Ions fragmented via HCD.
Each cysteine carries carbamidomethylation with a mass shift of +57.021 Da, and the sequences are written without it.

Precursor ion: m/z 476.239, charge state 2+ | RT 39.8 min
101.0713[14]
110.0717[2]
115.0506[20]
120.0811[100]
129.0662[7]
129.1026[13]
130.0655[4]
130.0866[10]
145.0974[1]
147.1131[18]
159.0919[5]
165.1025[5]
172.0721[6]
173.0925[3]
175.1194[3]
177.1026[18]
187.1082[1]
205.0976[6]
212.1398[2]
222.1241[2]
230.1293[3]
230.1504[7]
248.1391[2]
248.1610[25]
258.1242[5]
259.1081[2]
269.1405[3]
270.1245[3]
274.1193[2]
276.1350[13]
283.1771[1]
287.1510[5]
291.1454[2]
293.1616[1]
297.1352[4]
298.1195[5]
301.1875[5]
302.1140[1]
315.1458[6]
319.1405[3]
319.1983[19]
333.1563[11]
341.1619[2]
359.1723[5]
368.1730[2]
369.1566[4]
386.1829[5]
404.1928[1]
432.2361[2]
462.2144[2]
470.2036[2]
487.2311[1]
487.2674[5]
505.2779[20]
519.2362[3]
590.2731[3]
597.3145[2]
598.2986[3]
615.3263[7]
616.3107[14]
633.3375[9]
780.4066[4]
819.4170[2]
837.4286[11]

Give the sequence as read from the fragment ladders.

The precursor has m/z 476.239 and charge 2+, which gives a neutral mass of 950.463 Da.

y ladder as read from the C-terminus, with water plus a proton (19.018) as the base:
y1 147.1131: +128.0953 = K
y2 248.1610: +101.0479 = T
y3 319.1983: +71.0373 = A
y4 505.2779: +186.0796 = W
y5 633.3375: +128.0596 = Q
y6 780.4066: +147.0691 = F
y7 837.4286: +57.0220 = G
Last y -> MH+ (whole peptide): 114.04 = tentatively N, or G + G

b ions, from the N-terminus, starting at a proton (1.007):
b ion 115.0506: +114.0433 = tentatively N, or G + G
b ion 172.0721: +57.0215 = G
b ion 319.1405: +147.0684 = F

From these steps alone: [114.0433 Da]GFQWATK.

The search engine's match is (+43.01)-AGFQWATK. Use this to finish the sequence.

114.0433 Da is (+43.01)-A, whose residues add up to 114.043.
Peptide mass: 950.461 Da (calculated).

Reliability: almost certain
Ion assignments:
  101.0713 Q immonium
  115.0506 b1+
  120.0811 F immonium
  129.1026 y1-H2O+
  130.0866 y1-NH3+
  145.0974 internal AT-CO
  147.1131 y1+
  159.0919 W immonium
  172.0721 b2+
  173.0925 internal AT
  177.1026 internal GF-CO
  205.0976 internal GF
  230.1293 internal WA-CO
  230.1504 y2-H2O+
  248.1391 internal FQ-CO
  248.1610 y2+
  258.1242 internal WA
  276.1350 internal FQ
  287.1510 internal QW-CO
  291.1454 a3+
  301.1875 y3-H2O+
  315.1458 internal QW
  319.1405 b3+
  319.1983 y3+
  333.1563 internal GFQ
  341.1619 internal WAT-H2O
  359.1723 internal WAT
  386.1829 internal QWA
  462.2144 internal FQW
  487.2311 internal QWAT
  487.2674 y4-H2O+
  505.2779 y4+
  519.2362 internal GFQW
  615.3263 y5-H2O+
  616.3107 y5-NH3+
  633.3375 y5+
  780.4066 y6+
  819.4170 y7-H2O+
  837.4286 y7+